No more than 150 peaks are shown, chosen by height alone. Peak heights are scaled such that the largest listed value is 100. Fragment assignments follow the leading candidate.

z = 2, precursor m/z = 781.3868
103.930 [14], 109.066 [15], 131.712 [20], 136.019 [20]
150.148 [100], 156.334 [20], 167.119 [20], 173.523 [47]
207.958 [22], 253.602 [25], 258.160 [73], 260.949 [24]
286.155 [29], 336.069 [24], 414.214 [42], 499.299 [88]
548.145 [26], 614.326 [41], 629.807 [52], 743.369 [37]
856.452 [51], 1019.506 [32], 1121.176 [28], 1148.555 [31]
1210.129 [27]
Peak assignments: 499.299 (y4), 614.326 (y5 +D), 743.369 (y6 +E), 856.452 (y7 +I), 1019.506 (y8 +Y), 1148.555 (y9 +E), 286.155 (b2 +WV), 414.214 (b3 +Q), 629.807 (y10-H2O(2+)), 258.160 (a2)
Likeliest peptide: WVQEYIEDPNLR (99%)
PTMs: none
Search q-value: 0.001
Source protein: C-C motif chemokine (CCL16, A0A9L0RAR0)
Taxon: Equus caballus
Neutral mass: 1560.759 Da
Residues the ladder does not order: W1-V2, P9-R12

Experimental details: Taxonomy: Equus caballus. Conditions of this sample: material: pregnant mare serum gonadotropin product; product: company C. Peptides were produced with trypsin as the protease. Measured on Q Exactive.